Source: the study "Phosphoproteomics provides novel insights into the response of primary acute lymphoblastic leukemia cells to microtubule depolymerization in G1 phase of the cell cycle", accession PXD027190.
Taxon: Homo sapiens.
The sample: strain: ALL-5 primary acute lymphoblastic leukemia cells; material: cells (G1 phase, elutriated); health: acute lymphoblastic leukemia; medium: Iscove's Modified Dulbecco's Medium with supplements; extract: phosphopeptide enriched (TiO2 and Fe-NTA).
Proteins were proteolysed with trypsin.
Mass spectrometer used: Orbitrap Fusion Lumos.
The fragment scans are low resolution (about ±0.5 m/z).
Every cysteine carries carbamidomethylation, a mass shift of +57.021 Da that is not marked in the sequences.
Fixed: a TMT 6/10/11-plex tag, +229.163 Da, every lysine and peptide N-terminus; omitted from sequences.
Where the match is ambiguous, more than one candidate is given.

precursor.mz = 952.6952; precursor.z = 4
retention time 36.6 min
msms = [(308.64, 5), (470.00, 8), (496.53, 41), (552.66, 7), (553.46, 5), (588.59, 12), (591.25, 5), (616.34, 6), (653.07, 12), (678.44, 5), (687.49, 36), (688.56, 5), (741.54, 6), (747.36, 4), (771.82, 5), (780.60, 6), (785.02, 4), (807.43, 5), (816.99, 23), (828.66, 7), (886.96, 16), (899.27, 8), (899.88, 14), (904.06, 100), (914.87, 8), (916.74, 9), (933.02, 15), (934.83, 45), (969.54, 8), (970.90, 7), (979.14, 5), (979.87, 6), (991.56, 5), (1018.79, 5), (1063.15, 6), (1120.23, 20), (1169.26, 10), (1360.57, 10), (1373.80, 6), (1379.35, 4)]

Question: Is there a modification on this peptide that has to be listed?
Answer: Yes. Mods: phosphorylation on S10 and phosphorylation on S14.

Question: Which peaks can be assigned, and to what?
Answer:
496.53 → b6++
687.49 → b10-H3PO4++
1120.23 → y18-H3PO4++ or y17++
886.96 → y13++
588.59 → b8++
653.07 → b9++
1360.57 → y22-H3PO4++
1169.26 → y18++
969.54 → b15-H3PO4++
470.00 → y6++
828.66 → b13-H3PO4++
1373.80 → b10-H3PO4+
616.34 → b3+
991.56 → b6+
979.14 → y15-H3PO4++
308.64 → b3++
785.02 → b11++
1379.35 → b21++

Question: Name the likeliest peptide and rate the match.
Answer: RDDFLDLAES[Phospho]PNAS[Phospho]DTECSDEIPLKVPR
Est. probability: 90%
Also possible: RDDFLDLAES[Phospho]PNASDTECS[Phospho]DEIPLKVPR (5%)
These differ only in where the modification sits.

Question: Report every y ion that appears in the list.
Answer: y6, y13 and y18.

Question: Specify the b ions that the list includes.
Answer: b3, b6, b8, b9, b11 and b21.